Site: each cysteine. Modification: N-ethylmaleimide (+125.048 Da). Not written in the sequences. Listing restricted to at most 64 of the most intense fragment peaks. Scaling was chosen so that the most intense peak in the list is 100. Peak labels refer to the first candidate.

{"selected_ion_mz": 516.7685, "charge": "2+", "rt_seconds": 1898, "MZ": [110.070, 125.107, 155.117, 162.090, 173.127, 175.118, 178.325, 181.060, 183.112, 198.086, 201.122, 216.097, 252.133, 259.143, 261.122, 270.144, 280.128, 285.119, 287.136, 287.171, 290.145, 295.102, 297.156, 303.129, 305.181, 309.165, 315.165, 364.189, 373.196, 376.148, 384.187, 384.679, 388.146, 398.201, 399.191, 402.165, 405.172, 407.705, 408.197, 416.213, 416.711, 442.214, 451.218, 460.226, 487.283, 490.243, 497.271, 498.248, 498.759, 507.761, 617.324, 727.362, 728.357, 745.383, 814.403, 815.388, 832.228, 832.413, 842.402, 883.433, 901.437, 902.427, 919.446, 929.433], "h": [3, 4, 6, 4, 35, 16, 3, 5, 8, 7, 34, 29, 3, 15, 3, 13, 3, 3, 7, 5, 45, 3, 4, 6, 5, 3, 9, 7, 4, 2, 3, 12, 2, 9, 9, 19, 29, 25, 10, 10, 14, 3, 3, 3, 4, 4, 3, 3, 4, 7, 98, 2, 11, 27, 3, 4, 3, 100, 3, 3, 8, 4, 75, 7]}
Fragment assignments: a2 173.127 | y1 175.118 | b2-H2O 183.112 | internal SQ-H2O 198.086 | b2 201.122 | internal SQ 216.097 | b3-H2O 270.144 | internal SSQ-H2O 285.119 | y2 290.145 | internal SQV-H2O 297.156 | internal SSQ 303.129 | y5²⁺ 309.165 | internal SQV 315.165 | y6-H2O²⁺ 364.189 | y6²⁺ 373.196 | y3-NH3 388.146 | b4-H2O 398.201 | b4-NH3 399.191 | y3 405.172 | y7-H2O²⁺ 407.705 | y7-NH3²⁺ 408.197 | b4 416.213 | y7²⁺ 416.711 | y8-H2O²⁺ 451.218 | y8²⁺ 460.226 | b5-H2O 497.271 | p-H2O²⁺ 507.761 | y5 617.324 | y6-NH3 728.357 | y6 745.383 | y7-H2O 814.403 | y7-NH3 815.388 | y7 832.413 | y8-H2O 901.437 | y8-NH3 902.427 | y8 919.446
Candidate sequences:
1) LSSQVIDDR | 99%
Chemical formula: C42H73N13O17 | Precursor mass error: -2.2 ppm | Matched intensity: 83% | Bonds covered: 7 of 8 | Precursor neutral mass: 1031.522 Da | Stretches of unproven order: V5-I6

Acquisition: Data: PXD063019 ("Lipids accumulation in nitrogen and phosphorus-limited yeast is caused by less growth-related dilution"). Species listed for the study: Yarrowia lipolytica and Rhodotorula toruloides. Experimental condition: strain: IFO0880; material: cells; method: label-free data-dependent acquisition, Orbitrap Fusion Lumos. Protein cleavage by trypsin. Ions fragmented via HCD.